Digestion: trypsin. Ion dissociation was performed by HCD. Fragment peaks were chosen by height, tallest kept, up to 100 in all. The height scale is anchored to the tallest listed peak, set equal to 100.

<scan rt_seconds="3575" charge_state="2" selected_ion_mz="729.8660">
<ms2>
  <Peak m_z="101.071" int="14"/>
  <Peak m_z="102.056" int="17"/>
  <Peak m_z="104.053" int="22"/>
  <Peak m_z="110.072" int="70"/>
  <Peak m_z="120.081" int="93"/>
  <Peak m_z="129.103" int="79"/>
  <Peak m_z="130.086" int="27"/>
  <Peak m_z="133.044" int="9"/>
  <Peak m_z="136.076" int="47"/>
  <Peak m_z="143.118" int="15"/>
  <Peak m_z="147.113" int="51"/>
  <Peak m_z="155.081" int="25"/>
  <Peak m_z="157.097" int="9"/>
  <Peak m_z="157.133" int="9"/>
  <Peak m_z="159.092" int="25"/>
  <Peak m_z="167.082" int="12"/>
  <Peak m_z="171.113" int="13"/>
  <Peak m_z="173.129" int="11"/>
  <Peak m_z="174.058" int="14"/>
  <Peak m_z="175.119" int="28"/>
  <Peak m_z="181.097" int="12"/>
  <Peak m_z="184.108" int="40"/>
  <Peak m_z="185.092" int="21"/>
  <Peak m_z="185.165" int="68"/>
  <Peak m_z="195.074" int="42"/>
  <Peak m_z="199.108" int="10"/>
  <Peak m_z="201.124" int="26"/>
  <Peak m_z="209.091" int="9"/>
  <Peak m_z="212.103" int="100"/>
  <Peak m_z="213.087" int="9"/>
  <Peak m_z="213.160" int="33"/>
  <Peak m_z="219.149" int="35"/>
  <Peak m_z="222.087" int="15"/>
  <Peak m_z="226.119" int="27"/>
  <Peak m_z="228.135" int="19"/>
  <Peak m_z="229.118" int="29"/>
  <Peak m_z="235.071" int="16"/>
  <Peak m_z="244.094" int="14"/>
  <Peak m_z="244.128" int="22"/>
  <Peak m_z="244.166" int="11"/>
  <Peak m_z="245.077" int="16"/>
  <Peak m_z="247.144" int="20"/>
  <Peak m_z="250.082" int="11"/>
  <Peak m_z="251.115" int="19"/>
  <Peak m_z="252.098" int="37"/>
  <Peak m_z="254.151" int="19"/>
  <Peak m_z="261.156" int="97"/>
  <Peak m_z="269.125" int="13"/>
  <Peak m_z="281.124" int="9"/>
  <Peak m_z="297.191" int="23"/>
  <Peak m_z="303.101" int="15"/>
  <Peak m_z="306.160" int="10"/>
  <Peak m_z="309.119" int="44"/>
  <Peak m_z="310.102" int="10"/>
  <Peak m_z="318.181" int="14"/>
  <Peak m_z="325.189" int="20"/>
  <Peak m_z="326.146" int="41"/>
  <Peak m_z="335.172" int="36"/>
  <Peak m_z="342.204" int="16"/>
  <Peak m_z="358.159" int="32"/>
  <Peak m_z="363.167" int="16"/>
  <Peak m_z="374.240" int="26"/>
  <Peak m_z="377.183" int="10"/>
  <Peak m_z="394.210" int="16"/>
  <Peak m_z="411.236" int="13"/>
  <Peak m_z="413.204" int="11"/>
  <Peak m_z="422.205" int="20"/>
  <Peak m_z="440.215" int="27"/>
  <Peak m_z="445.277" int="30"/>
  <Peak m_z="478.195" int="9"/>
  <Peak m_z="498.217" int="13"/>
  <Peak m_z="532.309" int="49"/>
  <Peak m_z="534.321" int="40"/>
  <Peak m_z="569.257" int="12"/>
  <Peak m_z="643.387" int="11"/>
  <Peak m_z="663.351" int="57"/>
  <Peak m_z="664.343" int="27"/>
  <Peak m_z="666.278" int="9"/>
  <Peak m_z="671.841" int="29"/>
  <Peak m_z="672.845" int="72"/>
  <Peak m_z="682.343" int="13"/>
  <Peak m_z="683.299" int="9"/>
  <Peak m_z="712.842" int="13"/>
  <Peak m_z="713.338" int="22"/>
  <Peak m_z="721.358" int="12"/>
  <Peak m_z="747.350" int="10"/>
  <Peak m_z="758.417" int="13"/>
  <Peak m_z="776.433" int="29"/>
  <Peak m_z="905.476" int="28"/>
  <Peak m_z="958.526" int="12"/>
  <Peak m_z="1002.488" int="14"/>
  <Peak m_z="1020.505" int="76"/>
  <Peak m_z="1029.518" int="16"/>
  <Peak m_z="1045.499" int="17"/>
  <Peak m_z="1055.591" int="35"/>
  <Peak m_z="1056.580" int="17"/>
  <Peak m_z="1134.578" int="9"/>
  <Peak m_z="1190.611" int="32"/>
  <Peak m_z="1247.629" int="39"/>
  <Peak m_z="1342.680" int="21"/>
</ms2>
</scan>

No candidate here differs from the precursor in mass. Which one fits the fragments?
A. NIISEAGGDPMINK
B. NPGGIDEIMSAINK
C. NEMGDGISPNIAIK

B, that is, NPGGIDEIMSAINK. The number of matched b and y ions is 5 for A, 16 for B and 3 for C.

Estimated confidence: confident
Fragment ions:
- imm. E, 102.06
- imm. M, 104.05
- y1-18, 129.10
- y1-17, 130.09
- int. GI-28, 143.12
- y1, 147.11
- int. PG, 155.08
- int. GI, 171.11
- a2, 184.11
- b2-17, 195.07
- int. ID-28, 201.12
- b2, 212.10
- int. IN, 228.14
- int. ID, 229.12
- y2-17, 244.13
- int. DE, 245.08
- b3-18, 251.12
- b3-17, 252.10
- y2, 261.16
- b3, 269.13
- b4-17, 309.12
- int. PGGI, 325.19
- b4, 326.15
- int. IDE, 358.16
- y3, 374.24
- b5-17, 422.21
- int. PGGID, 440.22
- y4, 445.28
- y5, 532.31
- int. PGGIDE, 569.26
- y6, 663.35
- b7-17, 666.28
- y13(2+), 672.85
- b7, 683.30
- precursor-17(2+), 721.36
- y7-18, 758.42
- y7, 776.43
- y8, 905.48
- y9-18, 1002.49
- y9, 1020.51
- y11, 1190.61
- y12, 1247.63